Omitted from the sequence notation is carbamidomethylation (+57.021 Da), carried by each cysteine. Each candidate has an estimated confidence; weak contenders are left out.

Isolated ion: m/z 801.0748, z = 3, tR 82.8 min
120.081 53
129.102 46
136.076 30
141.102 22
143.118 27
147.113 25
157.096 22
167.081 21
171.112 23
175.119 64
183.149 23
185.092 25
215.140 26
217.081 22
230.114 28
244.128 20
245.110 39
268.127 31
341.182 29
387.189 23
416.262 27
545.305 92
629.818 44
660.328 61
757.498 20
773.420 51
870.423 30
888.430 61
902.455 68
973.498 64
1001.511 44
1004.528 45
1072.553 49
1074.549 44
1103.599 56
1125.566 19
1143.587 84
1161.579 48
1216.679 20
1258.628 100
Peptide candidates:
1. KLDLDSESLAAPSTAEIDGLAER (0.99)
PTMs: none; Elemental formula: C101H169N27O40; Mass error: +0.2 ppm; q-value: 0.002; From protein: V-type proton ATPase subunit a (VPH1, A0ABP0AWR9); Protein positions: 86-108; Order not fixed by the main ion series: K1-S8, G19-E22
Fragment annotation: y12 = 1258.628 | y5 = 545.305 | b11 = 1143.587 | y8 = 902.455 | y9 = 973.498 | y1 = 175.119 | y6 = 660.328 | b8 = 888.430 | y7 = 773.420 | b10 = 1072.553 | y11 = 1161.579 | b9 = 1001.511 | y12++ = 629.818 | y10 = 1074.549 | b8-H2O = 870.423 | int GL-CO = 143.118 | int PS = 185.092 | int GL = 171.112 | int SE = 217.081 | int PS-CO = 157.096 | int PS-H2O = 167.081 | b11-H2O = 1125.566

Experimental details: The sample material stems from Sporothrix sp. Proteolysis: trypsin. How were the spectra acquired? On Orbitrap Exploris 480, using HCD.